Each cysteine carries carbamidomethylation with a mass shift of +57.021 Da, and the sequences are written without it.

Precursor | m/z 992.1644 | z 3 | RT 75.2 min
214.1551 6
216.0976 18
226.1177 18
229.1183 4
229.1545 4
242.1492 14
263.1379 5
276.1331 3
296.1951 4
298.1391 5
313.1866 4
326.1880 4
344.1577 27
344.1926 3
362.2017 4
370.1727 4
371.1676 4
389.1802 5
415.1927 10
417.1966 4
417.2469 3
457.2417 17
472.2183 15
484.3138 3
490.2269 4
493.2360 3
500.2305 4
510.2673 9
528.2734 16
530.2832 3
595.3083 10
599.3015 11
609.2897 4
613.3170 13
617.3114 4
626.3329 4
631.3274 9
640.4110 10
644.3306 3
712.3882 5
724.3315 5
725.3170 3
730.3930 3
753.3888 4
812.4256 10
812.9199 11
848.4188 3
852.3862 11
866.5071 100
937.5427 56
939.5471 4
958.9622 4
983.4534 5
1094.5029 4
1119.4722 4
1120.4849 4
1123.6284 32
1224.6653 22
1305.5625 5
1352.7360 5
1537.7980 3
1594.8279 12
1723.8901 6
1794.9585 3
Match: SQQLAPQYTYAQGGQQTWAPERPLVGV at M+1 (probable)
Modifications: none
Formula: C133H201N37O41
Bonds covered: 14 of 26
Organism: Homo sapiens
Measured neutral mass: 2973.471 Da (M+1 peak)
Annotated peaks: {"214.1551": "internal QL-CO", "216.0976": "b2", "226.1177": "internal PQ", "242.1492": "internal QL", "298.1391": "internal APE", "313.1866": "internal QLA", "344.1577": "b3", "371.1676": "internal QGGQ", "389.1802": "internal PQY", "415.1927": "internal GQQT", "457.2417": "b4", "484.3138": "y5", "490.2269": "internal PQYT", "510.2673": "b5-H2O", "528.2734": "b5", "640.4110": "y6", "724.3315": "internal PQYTYA", "753.3888": "b7", "866.5071": "y8", "937.5427": "y9", "1123.6284": "y10", "1224.6653": "y11", "1352.7360": "y12", "1537.7980": "y14", "1594.8279": "y15"}

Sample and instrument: This one is from Homo sapiens. Sample details: clinical group: rheumatoid arthritis; material: CD14+ monocytes; treatment: tocilizumab; time: 4 months; method: LC-MS/MS Q Exactive. Note that fragmentation was by HCD.